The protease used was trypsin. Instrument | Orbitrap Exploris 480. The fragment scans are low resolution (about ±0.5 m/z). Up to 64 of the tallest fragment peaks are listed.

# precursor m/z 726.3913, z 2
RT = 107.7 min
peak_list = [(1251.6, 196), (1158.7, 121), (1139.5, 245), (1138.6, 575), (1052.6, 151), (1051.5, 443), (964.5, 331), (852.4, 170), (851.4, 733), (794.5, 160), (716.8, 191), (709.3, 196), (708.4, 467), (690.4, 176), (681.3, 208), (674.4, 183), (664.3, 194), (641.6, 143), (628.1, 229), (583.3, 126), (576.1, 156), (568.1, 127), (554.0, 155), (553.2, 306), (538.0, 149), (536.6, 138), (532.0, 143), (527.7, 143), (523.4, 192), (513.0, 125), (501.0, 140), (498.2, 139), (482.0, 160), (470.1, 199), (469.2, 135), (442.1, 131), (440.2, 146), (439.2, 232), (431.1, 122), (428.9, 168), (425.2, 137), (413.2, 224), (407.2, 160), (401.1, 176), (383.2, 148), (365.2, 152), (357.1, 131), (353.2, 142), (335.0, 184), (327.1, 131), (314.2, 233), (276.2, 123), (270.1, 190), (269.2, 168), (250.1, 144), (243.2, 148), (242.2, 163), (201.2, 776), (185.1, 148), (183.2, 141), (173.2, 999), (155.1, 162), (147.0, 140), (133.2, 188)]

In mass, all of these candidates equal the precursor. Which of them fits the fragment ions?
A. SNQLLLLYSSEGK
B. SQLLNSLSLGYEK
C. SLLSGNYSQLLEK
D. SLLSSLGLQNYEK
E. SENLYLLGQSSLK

D, that is, SLLSSLGLQNYEK. Matched fragment ions of the b and y series: 1 for A, 4 for B, 9 for C, 14 for D and 1 for E.

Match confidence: very strong
Fragment matches: 147.0 [y1] | 173.2 [a2] | 183.2 [b2-H2O] | 201.2 [b2] | 276.2 [y2] | 314.2 [b3] | 383.2 [b4-H2O] | 401.1 [b4] | 439.2 [y3] | 470.1 [b5-H2O] | 553.2 [y4] | 583.3 [b6-H2O] | 664.3 [y5-NH3] | 681.3 [y5] | 794.5 [y6] | 851.4 [y7] | 852.4 [y7 iso1] | 964.5 [y8] | 1051.5 [y9] | 1052.6 [y9 iso1] | 1138.6 [y10] | 1139.5 [y10 iso1] | 1158.7 [b11-H2O] | 1251.6 [y11]